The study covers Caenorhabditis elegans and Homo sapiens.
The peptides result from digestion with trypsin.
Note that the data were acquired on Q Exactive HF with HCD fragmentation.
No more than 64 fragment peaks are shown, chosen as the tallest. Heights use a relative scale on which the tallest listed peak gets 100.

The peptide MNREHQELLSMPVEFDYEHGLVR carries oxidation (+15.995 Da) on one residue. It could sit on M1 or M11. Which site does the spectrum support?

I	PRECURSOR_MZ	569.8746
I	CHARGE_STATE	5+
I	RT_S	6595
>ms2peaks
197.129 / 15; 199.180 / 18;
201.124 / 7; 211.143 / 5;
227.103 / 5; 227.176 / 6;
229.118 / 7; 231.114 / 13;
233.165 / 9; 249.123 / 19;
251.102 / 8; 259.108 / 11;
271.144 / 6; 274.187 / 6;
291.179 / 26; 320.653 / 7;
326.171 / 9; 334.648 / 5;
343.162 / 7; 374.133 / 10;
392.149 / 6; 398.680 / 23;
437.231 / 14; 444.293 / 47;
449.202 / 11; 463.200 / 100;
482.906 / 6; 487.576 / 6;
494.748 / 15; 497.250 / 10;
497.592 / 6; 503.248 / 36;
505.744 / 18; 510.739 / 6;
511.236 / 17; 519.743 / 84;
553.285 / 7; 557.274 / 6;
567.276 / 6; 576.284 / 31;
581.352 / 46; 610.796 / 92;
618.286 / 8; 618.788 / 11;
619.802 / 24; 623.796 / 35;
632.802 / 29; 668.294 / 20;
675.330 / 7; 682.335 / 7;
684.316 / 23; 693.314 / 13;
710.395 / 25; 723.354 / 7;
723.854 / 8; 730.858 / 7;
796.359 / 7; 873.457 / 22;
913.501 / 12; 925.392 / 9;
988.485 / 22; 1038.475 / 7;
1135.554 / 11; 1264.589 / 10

With the modification at M11, the peptide reads MNREHQELLSM(ox)PVEFDYEHGLVR. It is M11, and not M1, that fits b7++ at 463.200, b8++ at 519.743 and b9++ at 576.284.

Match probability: 99%
Assigned peaks:
- 274.187: y2+ +VR
- 444.293: y4+ +GL
- 581.352: y5+ +H
- 291.179: y5++
- 710.395: y6+ +E
- 873.457: y7+ +Y
- 437.231: y7++
- 988.485: y8+ +D
- 494.748: y8++
- 1135.554: y9+ +F
- 1264.589: y10+ +E
- 632.802: y10++
- 682.335: y11++ +V
- 730.858: y12++ +P
- 487.576: y12+++
- 668.294: b5+
- 334.648: b5++
- 796.359: b6+ +Q
- 398.680: b6++
- 925.392: b7+ +E
- 463.200: b7++
- 1038.475: b8+ +L
- 519.743: b8++
- 576.284: b9++ +L
- 619.802: b10++ +S
- 693.314: b11++ +M(ox)
- 623.796: y10-H2O++
- 510.739: b8-H2O++
- 567.276: b9-H2O++
- 610.796: b10-H2O++
- 684.316: b11-H2O++
- 197.129: internal PV
- 199.180: internal LL-CO
- 201.124: internal LS
- 227.176: internal LL
- 229.118: internal VE
- 326.171: internal PVE